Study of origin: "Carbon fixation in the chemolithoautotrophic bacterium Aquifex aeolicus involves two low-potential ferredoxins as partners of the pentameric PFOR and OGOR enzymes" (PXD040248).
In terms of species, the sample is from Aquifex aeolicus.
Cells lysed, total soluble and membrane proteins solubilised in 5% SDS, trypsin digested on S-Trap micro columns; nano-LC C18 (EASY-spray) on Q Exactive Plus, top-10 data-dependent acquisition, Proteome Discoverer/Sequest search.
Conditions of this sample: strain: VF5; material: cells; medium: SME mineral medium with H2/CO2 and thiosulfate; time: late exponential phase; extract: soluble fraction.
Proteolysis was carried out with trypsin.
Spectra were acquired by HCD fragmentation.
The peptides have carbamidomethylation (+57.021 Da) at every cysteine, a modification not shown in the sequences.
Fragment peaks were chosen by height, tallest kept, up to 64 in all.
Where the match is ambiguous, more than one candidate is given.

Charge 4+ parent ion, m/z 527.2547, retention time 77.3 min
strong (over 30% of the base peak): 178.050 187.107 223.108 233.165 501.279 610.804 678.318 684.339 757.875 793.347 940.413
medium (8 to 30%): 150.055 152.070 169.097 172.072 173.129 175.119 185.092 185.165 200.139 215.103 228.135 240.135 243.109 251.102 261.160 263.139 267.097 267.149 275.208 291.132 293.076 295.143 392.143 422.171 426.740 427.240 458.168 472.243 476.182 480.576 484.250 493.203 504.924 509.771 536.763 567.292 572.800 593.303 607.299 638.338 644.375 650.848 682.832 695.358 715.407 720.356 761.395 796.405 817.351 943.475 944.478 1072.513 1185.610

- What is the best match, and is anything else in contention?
  * SYGNAVFFSDEKEEVEKK [confident, 99%]

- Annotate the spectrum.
  793.347,b14-H2O²⁺
223.108,a2
757.875,y12²⁺
684.339,y11²⁺
610.804,y10²⁺
493.203,b5
476.182,b5-NH3
275.208,y2
243.109,GNA internal
567.292,y9²⁺
509.771,y8²⁺
251.102,b2
422.171,b4
761.395,y6

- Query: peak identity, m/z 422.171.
  The ion at m/z 422.171 is b4, corresponding to the first 4 residues (SYGN), charge 1+.

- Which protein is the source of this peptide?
  Tryptophan--tRNA ligase (trpS, O67115), residues 265 to 282.